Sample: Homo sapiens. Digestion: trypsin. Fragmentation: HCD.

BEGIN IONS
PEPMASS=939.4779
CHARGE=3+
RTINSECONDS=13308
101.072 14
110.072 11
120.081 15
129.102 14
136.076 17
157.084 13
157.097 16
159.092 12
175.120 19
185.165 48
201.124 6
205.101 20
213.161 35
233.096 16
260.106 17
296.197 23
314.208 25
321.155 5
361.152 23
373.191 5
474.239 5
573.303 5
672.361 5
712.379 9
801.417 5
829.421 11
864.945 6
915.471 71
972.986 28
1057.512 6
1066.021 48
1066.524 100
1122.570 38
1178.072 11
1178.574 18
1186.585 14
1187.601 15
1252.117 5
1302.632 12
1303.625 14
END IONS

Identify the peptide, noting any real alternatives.
LVTMQIWDTAGQERFQSLGVAFYR
Confidence in the match: 99%
Runners-up: nothing close

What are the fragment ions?
y1 175.12 | y6 712.38 | y10 1187.60 | y11++ 672.36 | y14++ 829.42 | y15++ 864.95 | y16++ 915.47 | y17++ 972.99 | y18++ 1066.02 | y19++ 1122.57 | y20++ 1186.59 | y21++ 1252.12 | y22++ 1302.63 | b2 213.16 | b3 314.21 | b5 573.30 | y2-NH3 321.16 | y18-NH3++ 1057.51 | y20-NH3++ 1178.07 | b3-H2O 296.20 | a2 185.17 | int(GV-CO) 129.10 | int(GV) 157.10 | int(VT) 201.12 | int(TM-CO) 205.10 | int(TM) 233.10 | int(MQ) 260.11 | int(TMQ) 361.15 | int(MQI) 373.19 | int(TMQI) 474.24 | immonium Q 101.07 | immonium F 120.08 | immonium Y 136.08 | immonium W 159.09 | y18++ 13C 1066.52 | y20-NH3++ 13C 1178.57